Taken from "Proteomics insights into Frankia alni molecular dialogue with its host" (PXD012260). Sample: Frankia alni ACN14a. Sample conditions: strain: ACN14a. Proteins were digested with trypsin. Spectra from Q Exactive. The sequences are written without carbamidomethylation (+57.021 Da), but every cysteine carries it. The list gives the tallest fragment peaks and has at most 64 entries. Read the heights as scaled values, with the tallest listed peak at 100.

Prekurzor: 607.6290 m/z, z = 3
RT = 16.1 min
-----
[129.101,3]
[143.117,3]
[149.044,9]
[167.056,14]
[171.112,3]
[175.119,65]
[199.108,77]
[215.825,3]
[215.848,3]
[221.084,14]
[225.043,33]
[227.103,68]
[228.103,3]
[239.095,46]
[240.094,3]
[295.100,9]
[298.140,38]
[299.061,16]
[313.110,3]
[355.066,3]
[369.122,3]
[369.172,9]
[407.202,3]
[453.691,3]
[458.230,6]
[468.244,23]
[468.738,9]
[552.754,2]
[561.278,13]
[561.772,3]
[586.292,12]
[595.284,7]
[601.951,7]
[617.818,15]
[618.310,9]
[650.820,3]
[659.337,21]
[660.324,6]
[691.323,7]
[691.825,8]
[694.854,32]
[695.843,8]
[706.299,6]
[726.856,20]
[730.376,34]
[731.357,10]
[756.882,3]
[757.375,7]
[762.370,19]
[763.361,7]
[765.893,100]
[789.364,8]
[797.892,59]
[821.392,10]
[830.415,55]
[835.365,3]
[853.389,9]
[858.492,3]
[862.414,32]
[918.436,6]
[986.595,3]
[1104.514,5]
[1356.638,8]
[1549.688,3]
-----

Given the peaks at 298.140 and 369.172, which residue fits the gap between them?
Gap: 71.032 | Match: alanine (A) | Residue mass: 71.037

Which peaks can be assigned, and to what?
m/z 175.119: y_1
m/z 458.230: y_4
m/z 468.244: y_8++
m/z 561.278: y_10++
m/z 617.818: y_11++
m/z 726.856: y_13++
m/z 762.370: y_14++
m/z 797.892: y_15++
m/z 862.414: y_16++
m/z 227.103: b_2
m/z 298.140: b_3
m/z 369.172: b_4
m/z 821.392: y_7-NH3
m/z 1104.514: y_10-NH3
m/z 694.854: y_13-CH4SO++
m/z 730.376: y_14-CH4SO++
m/z 765.893: y_15-CH4SO++
m/z 830.415: y_16-CH4SO++
m/z 199.108: a_2
m/z 586.292: precursor-CH4SO+++
m/z 601.951: precursor-NH3+++
m/z 143.117: internal-LG-CO
m/z 171.112: internal-LG

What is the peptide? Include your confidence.
PEAAAM(+15.99)LGEPSRHPADR
Probability: 99%
Close rivals: -

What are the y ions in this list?
y1, y4, y8, y10, y11, y13, y14, y15 and y16.

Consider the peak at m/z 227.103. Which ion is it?
m/z 227.103, ion b_2, the first 2 residues (PE), charge 1+.

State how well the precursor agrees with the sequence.
Theoretical m/z = 607.6285, thus error = +0.9 ppm.